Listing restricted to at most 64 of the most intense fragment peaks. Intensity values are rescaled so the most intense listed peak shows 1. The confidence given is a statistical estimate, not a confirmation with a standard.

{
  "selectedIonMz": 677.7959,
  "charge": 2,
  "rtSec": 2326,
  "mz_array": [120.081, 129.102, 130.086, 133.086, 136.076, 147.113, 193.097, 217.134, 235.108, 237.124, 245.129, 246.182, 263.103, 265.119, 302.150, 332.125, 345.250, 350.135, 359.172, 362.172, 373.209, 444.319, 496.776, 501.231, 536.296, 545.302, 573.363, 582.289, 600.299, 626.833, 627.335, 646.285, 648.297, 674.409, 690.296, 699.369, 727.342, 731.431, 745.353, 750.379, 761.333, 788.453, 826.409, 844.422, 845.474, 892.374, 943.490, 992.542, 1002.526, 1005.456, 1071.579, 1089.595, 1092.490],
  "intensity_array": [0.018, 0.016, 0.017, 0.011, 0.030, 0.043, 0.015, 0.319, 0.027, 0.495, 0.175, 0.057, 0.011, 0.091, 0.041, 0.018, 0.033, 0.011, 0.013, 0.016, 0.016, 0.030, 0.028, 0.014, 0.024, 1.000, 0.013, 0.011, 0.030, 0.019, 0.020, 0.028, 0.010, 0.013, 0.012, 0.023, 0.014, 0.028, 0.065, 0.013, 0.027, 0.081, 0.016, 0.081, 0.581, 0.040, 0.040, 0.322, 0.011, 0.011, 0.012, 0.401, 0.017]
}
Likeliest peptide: DFSLMASDDPEK
Certainty: probable, 90%
Mass error: +1.0 ppm
Explained intensity: 6%
From protein: Arf-GAP with coiled-coil, ANK repeat and PH domain-containing protein 1 (Acap1, Q8K2H4)
Species: Mus musculus
Neutral mass: 1353.577 Da
Order not fixed by the main ion series: D1-F2, S7-D9, P10-E11
Peaks accounted for: 120.081 -> immonium F | 129.102 -> y1-H2O | 130.086 -> y1-NH3 | 147.113 -> y1 | 235.108 -> a2 | 263.103 -> b2 | 332.125 -> b3-H2O | 350.135 -> b3 | 373.209 -> y3 | 690.296 -> y6 | 761.333 -> y7 | 892.374 -> y8 | 1005.456 -> y9 | 1092.490 -> y10

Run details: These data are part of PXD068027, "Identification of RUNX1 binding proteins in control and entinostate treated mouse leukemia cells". The sample was obtained from Mus musculus. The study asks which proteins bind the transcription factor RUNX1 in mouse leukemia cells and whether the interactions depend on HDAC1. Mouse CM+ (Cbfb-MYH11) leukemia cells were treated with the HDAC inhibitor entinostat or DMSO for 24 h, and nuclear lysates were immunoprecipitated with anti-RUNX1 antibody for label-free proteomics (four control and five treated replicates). Experimental condition: strain: CM+ leukemia cells (Cbfb+/56M, Mx1-Cre+), mixed C57BL/6;129S background; material: leukemia cells, nuclear lysate; health: acute myeloid leukemia; treatment: vehicle (DMSO); time: 24 h; extract: anti-RUNX1 immunoprecipitation. Cleavage enzyme: trypsin. Data were collected with HCD fragmentation on Orbitrap Fusion Lumos.